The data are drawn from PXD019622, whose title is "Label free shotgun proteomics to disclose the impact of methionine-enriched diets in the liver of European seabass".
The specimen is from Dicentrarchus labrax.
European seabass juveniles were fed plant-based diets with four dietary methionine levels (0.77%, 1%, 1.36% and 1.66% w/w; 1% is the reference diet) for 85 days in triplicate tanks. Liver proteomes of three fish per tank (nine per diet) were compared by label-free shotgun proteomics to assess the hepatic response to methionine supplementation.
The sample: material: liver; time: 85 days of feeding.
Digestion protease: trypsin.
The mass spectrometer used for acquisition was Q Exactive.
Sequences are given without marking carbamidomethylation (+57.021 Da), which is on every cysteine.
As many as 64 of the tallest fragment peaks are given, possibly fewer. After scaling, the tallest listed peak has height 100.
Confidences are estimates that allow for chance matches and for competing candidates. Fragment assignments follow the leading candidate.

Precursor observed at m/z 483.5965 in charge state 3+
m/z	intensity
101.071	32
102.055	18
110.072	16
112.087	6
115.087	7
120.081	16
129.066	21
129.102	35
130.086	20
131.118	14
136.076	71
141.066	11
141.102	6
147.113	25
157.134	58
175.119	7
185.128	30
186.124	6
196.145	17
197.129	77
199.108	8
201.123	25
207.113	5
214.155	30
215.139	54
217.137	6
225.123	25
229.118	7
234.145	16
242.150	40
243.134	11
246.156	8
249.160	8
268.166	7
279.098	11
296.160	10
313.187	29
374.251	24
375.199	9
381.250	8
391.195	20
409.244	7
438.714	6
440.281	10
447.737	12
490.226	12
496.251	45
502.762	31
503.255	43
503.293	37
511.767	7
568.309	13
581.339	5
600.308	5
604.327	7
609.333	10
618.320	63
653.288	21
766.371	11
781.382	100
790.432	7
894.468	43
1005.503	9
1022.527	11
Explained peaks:
* 101.071 = Q immonium
* 102.055 = a1
* 112.087 = R-NH3 immonium
* 129.102 = y1-H2O
* 130.086 = y1-NH3
* 136.076 = Y immonium
* 147.113 = y1
* 157.134 = int. LA-CO
* 185.128 = int. LA
* 214.155 = int. LQ-CO
* 215.139 = a2
* 225.123 = b2-H2O
* 242.150 = int. LQ
* 243.134 = b2
* 279.098 = int. YD
* 296.160 = b3-H2O
* 313.187 = int. ALQ
* 374.251 = y3
* 391.195 = y6^2+
* 409.244 = b4-H2O
* 447.737 = y7^2+
* 502.762 = y8-H2O^2+
* 503.255 = y8-NH3^2+
* 503.293 = y4
* 511.767 = y8^2+
* 568.309 = y9^2+
* 600.308 = y5-H2O
* 618.320 = y5
* 781.382 = y6
* 894.468 = y7
* 1005.503 = y8-NH3
* 1022.527 = y8
Best candidate: ELALQIYDEARK - high, 99%
Modified residues: none; Molecular formula: C64H105N17O21; Precursor mass error: +0.4 ppm; Explained intensity: 68%; Order taken from the database: E1-L2, A10-R11